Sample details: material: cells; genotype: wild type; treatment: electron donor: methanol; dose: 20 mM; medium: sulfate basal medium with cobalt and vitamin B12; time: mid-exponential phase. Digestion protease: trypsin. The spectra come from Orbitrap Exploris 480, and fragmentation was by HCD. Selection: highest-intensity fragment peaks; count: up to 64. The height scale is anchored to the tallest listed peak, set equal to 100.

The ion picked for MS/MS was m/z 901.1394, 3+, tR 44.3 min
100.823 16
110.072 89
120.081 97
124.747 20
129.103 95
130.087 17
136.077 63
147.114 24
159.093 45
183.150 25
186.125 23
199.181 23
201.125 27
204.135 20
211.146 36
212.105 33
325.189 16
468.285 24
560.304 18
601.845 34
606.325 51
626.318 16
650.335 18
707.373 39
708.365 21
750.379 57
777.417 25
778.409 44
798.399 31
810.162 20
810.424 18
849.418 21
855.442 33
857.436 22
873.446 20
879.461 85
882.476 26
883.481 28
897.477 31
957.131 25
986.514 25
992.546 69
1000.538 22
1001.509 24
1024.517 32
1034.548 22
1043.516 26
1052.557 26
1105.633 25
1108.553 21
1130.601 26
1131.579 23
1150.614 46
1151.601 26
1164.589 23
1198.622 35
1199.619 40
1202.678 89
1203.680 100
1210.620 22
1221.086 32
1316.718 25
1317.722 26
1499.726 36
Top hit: KKYDLSFSTGAWN[Deamidated]PLLTAFDVQAK, 95%
PTMs: deamidation on N13
Molecular formula: C126H189N29O37
Precursor error: +6.1 ppm
Cleavages seen: 12 of 23
Protein: TolC family protein (C3Y92_01715, A0A4P6HH02)
Order not shown by the fragments: Y3-F7, S8-A11, D20-A23
Matched peaks:
147.11  y1
560.30  y5
707.37  y6
778.41  y7
879.46  y8
992.55  y9
1105.63  y10
1202.68  y11
601.85  y11++
1317.72  y12
129.10  b2++
882.48  b7
1198.62  b11
1499.73  b13
855.44  b15++
130.09  y1-NH3
201.13  y2-NH3
1052.56  b9-H2O
183.15  int PL-CO
211.15  int PL
120.08  imm. F
136.08  imm. Y
159.09  imm. W
883.48  b7 13C
1199.62  b11 13C
1203.68  y11 13C